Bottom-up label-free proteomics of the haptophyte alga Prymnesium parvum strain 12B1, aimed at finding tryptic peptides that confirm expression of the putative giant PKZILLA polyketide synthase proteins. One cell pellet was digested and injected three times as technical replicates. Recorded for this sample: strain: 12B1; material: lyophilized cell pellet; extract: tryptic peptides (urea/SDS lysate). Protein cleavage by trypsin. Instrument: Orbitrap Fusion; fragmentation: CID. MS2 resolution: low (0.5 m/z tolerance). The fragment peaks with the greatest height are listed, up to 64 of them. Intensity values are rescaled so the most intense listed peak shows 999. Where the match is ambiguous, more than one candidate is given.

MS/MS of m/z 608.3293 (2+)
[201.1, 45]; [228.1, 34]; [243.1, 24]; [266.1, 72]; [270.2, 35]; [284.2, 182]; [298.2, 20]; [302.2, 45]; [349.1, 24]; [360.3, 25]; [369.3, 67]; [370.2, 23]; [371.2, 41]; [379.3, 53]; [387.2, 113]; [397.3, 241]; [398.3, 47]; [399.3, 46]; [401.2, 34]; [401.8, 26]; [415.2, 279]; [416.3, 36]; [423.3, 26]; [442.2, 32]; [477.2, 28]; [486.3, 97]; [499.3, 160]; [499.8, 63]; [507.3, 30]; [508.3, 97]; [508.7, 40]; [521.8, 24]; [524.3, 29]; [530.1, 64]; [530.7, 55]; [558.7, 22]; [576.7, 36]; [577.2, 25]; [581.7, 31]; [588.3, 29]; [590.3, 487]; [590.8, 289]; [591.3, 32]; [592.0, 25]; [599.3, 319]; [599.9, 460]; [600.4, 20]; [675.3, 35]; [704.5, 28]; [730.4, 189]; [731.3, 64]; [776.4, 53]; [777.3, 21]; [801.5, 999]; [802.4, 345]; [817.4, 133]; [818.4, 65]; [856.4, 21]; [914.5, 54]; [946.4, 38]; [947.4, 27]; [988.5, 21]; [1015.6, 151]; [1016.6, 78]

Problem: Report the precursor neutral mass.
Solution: 1214.644 Da, where the mass equals 2 times (m/z − 1.00728).

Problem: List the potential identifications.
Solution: VTTLPVQQSDK, 0.99

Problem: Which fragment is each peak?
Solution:
801.5	y7
802.4	y7 iso1
599.3	precursor-H2O^2+
415.2	b4
397.3	b4-H2O
284.2	b3-H2O
499.3	y9-H2O^2+
1015.6	y9
387.2	a4
508.3	y9^2+
1016.6	y9 iso1
914.5	y8
398.3	b4-H2O iso1
302.2	b3
201.1	b2
416.3	b4 iso1
588.3	y5-NH3
704.5	y6
477.2	y4
349.1	y3